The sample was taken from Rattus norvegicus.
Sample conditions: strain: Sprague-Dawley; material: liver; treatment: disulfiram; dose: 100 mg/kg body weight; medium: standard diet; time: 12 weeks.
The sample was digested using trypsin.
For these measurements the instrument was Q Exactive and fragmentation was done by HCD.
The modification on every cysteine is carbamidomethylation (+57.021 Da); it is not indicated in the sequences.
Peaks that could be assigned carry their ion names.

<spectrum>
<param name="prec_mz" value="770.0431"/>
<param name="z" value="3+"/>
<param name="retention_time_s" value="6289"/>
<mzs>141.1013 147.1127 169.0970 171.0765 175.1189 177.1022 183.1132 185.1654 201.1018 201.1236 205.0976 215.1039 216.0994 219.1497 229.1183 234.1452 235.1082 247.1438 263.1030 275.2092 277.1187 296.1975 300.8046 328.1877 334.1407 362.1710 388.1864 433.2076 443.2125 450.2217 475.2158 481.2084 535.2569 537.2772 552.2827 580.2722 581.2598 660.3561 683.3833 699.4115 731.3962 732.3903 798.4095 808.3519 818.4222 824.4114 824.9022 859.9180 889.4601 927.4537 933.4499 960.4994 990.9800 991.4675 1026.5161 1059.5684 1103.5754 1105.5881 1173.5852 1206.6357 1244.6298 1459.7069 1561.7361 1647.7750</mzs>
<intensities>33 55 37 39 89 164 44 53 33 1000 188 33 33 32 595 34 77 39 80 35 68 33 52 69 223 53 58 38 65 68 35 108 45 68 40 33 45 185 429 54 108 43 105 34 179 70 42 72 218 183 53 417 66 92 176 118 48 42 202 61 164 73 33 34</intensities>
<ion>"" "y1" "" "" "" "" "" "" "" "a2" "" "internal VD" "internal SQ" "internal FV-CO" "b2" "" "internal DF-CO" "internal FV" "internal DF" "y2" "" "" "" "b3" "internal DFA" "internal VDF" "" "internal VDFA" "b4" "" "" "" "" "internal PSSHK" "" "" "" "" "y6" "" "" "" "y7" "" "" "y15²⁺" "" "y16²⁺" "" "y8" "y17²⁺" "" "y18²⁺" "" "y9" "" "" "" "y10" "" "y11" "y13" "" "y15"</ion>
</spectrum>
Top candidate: DLVDFASTSQAFVEDPSSHKK
Conf.: high, 99%
Precursor error: +2.4 ppm; Backbone bonds with an ion: 14 of 20; Residues whose order the peaks leave open: D1-L2, S7-T8, S9-Q10, P16-H19